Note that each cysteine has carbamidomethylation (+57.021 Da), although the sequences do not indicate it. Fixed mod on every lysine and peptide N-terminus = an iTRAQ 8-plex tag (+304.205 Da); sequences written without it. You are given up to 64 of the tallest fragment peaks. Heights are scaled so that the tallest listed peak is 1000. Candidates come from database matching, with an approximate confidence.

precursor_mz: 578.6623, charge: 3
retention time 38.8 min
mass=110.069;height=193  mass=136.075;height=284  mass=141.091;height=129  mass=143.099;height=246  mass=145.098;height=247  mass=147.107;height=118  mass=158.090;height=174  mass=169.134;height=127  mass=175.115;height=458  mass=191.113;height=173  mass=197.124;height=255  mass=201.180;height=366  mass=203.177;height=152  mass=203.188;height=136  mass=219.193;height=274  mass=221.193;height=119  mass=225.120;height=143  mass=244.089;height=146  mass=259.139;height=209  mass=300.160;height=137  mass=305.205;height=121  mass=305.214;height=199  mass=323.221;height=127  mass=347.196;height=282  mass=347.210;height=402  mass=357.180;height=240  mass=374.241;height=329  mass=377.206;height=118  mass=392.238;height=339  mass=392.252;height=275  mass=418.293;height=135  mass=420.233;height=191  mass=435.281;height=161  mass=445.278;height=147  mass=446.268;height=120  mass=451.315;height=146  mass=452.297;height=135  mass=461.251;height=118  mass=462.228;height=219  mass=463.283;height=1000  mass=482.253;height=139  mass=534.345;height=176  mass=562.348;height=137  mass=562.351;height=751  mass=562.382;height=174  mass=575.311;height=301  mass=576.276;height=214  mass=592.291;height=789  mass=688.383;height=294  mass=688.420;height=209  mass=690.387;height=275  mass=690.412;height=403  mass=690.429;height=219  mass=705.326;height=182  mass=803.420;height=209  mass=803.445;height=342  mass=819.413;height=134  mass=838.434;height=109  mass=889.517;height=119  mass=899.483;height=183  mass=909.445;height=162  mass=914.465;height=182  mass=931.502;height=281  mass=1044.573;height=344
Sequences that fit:
- SAVQLQDLLDATR (prob. 0.99)
PTMs: only the fixed ones
Calculated mass: 1732.9626 Da
Error: +1.4 ppm
Intensity explained: 38%
Cleavages seen: 9 of 12
Measured neutral mass: 1732.965 Da
Order taken from the database: D7-L8, A11-R13
Peak assignments:
y1-NH3	158.09
y2-NH3	259.14
cleaved tag	305.21
y3	347.21
int. LQD	357.18
b1	392.24
a2	435.28
b2-H2O	445.28
y4	462.23
b2	463.28
a3	534.35
b3	562.35
y5	575.31
b4	690.41
y7	803.42
y8-NH3	914.47
y8	931.50
y9	1044.57

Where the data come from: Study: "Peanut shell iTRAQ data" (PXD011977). The sample was prepared from Arachis hypogaea. Recorded for this sample: run type: fraction series; material: shell; extract: high-pH reversed-phase peptide fraction; itraq channels: mixed treatment conditions. Digestion: trypsin. The peptides were measured on TripleTOF 5600.